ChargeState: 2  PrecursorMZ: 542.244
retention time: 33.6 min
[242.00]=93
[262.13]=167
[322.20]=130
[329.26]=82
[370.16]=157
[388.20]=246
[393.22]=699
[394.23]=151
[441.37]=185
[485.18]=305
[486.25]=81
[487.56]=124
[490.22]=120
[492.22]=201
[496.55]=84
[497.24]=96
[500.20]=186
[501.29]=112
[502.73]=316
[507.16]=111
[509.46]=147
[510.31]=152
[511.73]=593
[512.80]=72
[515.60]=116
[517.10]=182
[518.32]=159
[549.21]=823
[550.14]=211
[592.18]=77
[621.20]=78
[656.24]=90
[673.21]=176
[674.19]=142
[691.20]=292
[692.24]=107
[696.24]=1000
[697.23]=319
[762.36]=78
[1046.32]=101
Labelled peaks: 242.00 b3-H2O, 322.20 y2, 370.16 b4-H2O, 388.20 b4, 393.22 y3, 394.23 y3+i, 441.37 y8^2, 485.18 y9^2, 492.22 y4, 517.10 b5-H2O, 549.21 y5, 550.14 y5+i, 592.18 b6, 673.21 b7-H2O, 691.20 b7, 692.24 b7+i, 696.24 y6, 697.23 y6+i, 762.36 b8
ID: DSGQFGVAM(ox)R (0.99)
Mods: oxidation on M9
Chemical formula: C44H70N14O16S
Bonds covered: 7 of 9
Measured neutral mass: 1082.473 Da
Order taken from the database: G3-Q4, M9-R10

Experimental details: The analysed material came from Pseudomonas putida KT2440. The digestion used trypsin. Peptides were fragmented with CID and the spectra were recorded on LTQ Orbitrap Velos. Fragment tolerance: 0.5 m/z.